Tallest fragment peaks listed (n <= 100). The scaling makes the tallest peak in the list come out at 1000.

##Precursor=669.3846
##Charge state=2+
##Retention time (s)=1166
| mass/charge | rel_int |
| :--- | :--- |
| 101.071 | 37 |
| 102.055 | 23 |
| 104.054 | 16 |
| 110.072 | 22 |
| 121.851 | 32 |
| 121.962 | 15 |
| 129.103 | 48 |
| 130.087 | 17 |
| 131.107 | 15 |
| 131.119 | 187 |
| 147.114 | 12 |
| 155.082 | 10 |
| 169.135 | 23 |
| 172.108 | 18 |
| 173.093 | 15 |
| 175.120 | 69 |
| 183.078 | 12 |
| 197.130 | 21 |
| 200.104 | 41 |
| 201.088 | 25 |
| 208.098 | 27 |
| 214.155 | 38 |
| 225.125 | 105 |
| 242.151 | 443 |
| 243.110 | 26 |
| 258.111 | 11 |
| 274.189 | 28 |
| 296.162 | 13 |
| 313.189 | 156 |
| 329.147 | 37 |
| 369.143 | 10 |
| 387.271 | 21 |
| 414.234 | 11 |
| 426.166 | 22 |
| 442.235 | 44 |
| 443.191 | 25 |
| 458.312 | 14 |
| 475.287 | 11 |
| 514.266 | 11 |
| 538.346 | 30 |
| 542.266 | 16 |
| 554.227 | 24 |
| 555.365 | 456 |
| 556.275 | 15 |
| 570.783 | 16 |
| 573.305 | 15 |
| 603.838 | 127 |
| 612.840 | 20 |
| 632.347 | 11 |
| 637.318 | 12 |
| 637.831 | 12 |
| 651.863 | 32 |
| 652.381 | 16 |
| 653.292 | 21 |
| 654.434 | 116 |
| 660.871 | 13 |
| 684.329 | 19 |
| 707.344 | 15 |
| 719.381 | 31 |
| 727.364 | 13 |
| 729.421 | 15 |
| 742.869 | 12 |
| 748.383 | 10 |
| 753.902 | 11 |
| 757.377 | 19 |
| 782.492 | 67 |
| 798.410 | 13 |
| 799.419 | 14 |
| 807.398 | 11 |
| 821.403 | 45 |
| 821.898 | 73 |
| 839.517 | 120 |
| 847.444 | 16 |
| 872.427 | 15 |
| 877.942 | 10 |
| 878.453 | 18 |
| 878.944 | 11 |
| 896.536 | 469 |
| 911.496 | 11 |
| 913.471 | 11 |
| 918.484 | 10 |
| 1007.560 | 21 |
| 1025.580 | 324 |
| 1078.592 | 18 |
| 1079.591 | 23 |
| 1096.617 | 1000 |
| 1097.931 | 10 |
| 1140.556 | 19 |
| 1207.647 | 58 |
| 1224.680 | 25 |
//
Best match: IQAEGGQVPALVR
Est. probability: 99%
Mods: none | Share of listed intensity explained: 79% | Bond coverage: 12 of 12 | From protein: 3-hydroxyacyl-CoA dehydrogenase, NAD binding domain protein (DEACI_1576, A0A8S0WYR0) | Location: 416-428 | Organism: Acididesulfobacillus acetoxydans | Precursor neutral mass: 1336.755 Da | Stretches of unproven order: none
Interpreted peaks:
| m/z | ion |
|---|---|
| 101.07 | immonium Q |
| 102.06 | immonium E |
| 169.14 | int VP-CO |
| 172.11 | int QA-CO |
| 173.09 | int AE-CO |
| 175.12 | y1 |
| 183.08 | int AE-H2O |
| 197.13 | int VP |
| 200.10 | int QA |
| 201.09 | int AE |
| 214.16 | a2 |
| 225.13 | b2-NH3 |
| 242.15 | b2 |
| 243.11 | int GGQ |
| 258.11 | int AEG |
| 274.19 | y2 |
| 296.16 | b3-NH3 |
| 313.19 | b3 |
| 329.15 | int QAE |
| 387.27 | y3 |
| 414.23 | a4 |
| 442.24 | b4 |
| 458.31 | y4 |
| 555.37 | y5 |
| 556.28 | b6 |
| 603.84 | y12-H2O 2+ |
| 612.84 | y12 2+ |
| 654.43 | y6 |
| 660.87 | parent-NH3 2+ |
| 684.33 | b7 |
| 782.49 | y7 |
| 839.52 | y8 |
| 896.54 | y9 |
| 1007.56 | y10-H2O |
| 1025.58 | y10 |
| 1079.59 | y11-NH3 |
| 1096.62 | y11 |
| 1207.65 | y12-NH3 |
| 1224.68 | y12 |

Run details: This one is from Acididesulfobacillus acetoxydans. Experimental condition: strain: DSM 29876; material: cells; medium: anoxic basal medium with glycerol and yeast extract; time: mid-exponential phase; treatment: nitrate as electron acceptor (20 mM nitrate). Digested with trypsin. The spectra come from Orbitrap Exploris 480, and fragmentation was by HCD.